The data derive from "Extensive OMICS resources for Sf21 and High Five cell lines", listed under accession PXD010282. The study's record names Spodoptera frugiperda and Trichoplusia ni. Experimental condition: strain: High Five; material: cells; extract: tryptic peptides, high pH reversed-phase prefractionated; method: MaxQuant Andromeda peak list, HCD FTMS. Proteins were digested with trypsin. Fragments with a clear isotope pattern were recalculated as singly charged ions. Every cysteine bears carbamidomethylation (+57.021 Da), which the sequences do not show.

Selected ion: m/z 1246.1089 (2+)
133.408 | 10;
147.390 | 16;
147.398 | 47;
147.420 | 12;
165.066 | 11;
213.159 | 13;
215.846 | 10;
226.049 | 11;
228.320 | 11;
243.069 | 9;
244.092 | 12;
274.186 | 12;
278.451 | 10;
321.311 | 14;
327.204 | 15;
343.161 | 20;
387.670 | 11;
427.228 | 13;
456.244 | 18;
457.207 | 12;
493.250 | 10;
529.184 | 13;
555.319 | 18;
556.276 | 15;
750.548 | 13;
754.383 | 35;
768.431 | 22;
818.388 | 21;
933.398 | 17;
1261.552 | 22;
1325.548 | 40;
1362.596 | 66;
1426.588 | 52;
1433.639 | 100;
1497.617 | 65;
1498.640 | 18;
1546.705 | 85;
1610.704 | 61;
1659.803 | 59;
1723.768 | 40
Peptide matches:
* IVENVNVIIATYNDDGGPM[Oxidation]GEVR - secure
Mods: oxidation on M19
Elemental formula: C106H171N29O38S
Mass error: -1.1 ppm
Cleavages seen: 11 of 22
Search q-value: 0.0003
Neutral mass: 2490.203 Da
Order not shown by the fragments: I1-V2, E3-N4, N6-V7, Y12-D14, G16-E21, V22-R23
Fragment assignments: y15-CH4SO at 1546.705, y13-CH4SO at 1362.596, y14 at 1497.617, y15 at 1610.704, y13 at 1426.588, y16 at 1723.768, y12 at 1325.548, y8-CH4SO at 754.383, b7 at 768.431, y8 at 818.388, internal-VEN at 343.161, b5 at 555.319, b4 at 456.244, y9 at 933.398, internal-NVI at 327.204, internal-NVNV at 427.228, b2 at 213.159, y2 at 274.186